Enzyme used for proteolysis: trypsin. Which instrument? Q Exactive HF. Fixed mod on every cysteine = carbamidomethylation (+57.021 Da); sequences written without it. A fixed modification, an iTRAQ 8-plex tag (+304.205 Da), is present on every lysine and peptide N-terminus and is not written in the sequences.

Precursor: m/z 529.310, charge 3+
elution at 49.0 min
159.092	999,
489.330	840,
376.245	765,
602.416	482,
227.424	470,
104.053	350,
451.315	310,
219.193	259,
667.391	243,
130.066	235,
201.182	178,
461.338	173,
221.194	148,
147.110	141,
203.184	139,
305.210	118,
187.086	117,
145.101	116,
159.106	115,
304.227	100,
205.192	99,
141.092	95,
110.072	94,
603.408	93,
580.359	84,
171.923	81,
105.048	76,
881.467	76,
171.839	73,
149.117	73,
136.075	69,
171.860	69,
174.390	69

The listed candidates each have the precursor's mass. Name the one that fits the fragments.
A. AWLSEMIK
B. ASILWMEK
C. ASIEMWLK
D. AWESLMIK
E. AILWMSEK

E; AILWMSEK.

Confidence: 98%
Assignments: imm M = 104.053 | imm W = 159.092 | intact tag = 305.210 | b1 = 376.245 | y1 = 451.315 | a2 = 461.338 | b2 = 489.330 | y2 = 580.359 | b3 = 602.416 | y3 = 667.391